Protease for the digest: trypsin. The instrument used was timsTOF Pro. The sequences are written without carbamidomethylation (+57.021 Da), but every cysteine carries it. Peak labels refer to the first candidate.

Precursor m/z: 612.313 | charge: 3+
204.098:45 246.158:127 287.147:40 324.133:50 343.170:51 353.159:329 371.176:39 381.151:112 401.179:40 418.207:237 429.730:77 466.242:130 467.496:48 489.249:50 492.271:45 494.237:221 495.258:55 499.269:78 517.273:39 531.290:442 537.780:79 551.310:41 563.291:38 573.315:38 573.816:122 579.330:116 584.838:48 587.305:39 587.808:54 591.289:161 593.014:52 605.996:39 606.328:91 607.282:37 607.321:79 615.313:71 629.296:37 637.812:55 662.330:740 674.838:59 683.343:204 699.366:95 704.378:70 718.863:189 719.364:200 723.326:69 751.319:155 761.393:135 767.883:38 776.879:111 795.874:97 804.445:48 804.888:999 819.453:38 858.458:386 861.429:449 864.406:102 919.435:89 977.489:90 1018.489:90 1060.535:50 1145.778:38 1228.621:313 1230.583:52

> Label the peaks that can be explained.
246.158,y2 +AR
418.207,y4 +GD
531.290,y5 +L
662.330,y6 +M
761.393,y7 +V
858.458,y8 +P
429.730,y8 2+
1018.489,y9 +C
1228.621,y11 +PI
683.343,y12 2+ +H
718.863,y13 2+ +A
804.888,y15 2+ +GD
861.429,y16 2+ +L
607.321,b6
704.378,b7 +P
977.489,b9 +IC
489.249,b9 2+
537.780,b10 2+ +P
587.305,b11 2+ +V
343.170,y3-H2O
401.179,y4-NH3
579.330,a6
324.133,int. DAH
371.176,int. PIC
381.151,int. GDAH
587.808,b11 2+ isotope
719.364,y13 2+ isotope

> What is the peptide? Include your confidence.
- ILGDAHPICPVMLGDAR [near certain]

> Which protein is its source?
2-amino-3-ketobutyrate coenzyme A ligase, mitochondrial (EDS130_LOCUS6403, A0A813UVK0, Adineta ricciae), residues 346 to 362; the same sequence is also encoded elsewhere (other genes: 10).